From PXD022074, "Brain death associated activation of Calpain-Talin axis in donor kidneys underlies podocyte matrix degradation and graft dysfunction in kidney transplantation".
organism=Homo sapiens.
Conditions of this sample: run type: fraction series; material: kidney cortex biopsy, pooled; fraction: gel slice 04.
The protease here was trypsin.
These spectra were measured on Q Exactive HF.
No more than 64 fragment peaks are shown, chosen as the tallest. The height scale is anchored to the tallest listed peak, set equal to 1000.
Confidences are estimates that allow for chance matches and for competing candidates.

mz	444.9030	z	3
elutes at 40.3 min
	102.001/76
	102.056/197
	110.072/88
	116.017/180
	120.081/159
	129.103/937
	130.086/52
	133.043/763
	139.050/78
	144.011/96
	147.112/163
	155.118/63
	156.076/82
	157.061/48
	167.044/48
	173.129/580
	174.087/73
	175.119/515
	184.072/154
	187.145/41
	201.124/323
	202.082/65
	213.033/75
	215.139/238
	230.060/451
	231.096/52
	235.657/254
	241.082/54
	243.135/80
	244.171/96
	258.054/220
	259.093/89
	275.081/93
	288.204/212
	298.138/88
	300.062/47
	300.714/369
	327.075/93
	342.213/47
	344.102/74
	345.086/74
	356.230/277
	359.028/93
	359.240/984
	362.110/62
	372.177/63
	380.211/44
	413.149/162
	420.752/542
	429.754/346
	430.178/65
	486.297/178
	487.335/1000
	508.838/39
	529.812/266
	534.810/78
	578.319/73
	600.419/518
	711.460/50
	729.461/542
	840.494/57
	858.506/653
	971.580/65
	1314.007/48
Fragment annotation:
175.119	y1 +R
288.204	y2 +L
359.240	y3 +A
487.335	y4 +K
244.171	y4(2+)
600.419	y5 +I
300.714	y5(2+)
729.461	y6 +E
858.506	y7 +E
429.754	y7(2+)
971.580	y8 +L
486.297	y8(2+)
529.812	y9(2+) +S
275.081	b2 +C(cam)N
362.110	b3 +S
342.213	y3-NH3
235.657	y4-NH3(2+)
356.230	y6-H2O(2+)
840.494	y7-H2O
420.752	y7-H2O(2+)
578.319	y10-NH3(2+)
258.054	b2-NH3
344.102	b3-H2O
345.086	b3-NH3
133.043	a1
173.129	int SL-CO
174.087	int NS-CO
184.072	int NS-H2O
201.124	int SL
202.082	int NS
215.139	int LE-CO
231.096	int EE-CO
241.082	int EE-H2O
243.135	int LE
259.093	int EE
372.177	int LEE
102.056	imm(E)
Best candidate: C(cam)NSLEEIKALR
Chance of being right: 99%
Molecular formula: C55H97N17O19S
Precursor mass error: +0.3 ppm
Bond coverage: 9 of 10
Source protein: Spectrin alpha chain, non-erythrocytic 1 (SPTAN1, Q13813)
Organism: Homo sapiens
Neutral mass: 1331.687 Da
Order not shown by the fragments: C1-N2